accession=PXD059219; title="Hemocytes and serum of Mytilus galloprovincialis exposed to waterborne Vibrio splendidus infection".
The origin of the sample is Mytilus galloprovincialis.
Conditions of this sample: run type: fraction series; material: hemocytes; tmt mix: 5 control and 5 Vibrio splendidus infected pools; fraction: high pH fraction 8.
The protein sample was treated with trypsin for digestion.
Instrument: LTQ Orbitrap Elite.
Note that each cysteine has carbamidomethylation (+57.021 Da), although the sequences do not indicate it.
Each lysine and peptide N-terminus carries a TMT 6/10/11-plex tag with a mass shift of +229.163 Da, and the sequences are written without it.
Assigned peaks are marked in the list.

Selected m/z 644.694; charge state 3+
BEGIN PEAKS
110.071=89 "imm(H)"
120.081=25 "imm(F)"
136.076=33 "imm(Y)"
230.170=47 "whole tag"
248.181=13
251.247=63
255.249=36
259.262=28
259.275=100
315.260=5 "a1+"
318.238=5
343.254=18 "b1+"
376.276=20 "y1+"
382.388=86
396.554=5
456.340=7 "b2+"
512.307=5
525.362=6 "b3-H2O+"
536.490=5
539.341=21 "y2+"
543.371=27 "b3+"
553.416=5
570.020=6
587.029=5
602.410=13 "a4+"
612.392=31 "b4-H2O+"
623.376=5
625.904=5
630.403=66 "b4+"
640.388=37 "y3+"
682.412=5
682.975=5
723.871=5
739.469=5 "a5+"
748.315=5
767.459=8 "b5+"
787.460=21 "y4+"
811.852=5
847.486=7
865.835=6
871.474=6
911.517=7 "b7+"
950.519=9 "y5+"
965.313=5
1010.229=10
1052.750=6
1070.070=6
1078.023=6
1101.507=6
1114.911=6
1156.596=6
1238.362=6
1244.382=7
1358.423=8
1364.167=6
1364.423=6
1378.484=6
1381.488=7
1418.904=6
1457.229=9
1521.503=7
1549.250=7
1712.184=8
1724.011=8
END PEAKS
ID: LLSSHSGAYFTYK, probability 99%
PTMs: only the fixed ones; Chemical formula: C85[13C]8H140N18[15N]2O24; Bonds covered: 11 of 12; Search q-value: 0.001; From protein: Uncharacterized protein (MGAL_10B050709, A0A8B6G8Y8); Position in protein: 454-466; Organism: Mytilus galloprovincialis; Observed mass: 1931.060 Da; Order not fixed by the main ion series: S6-G7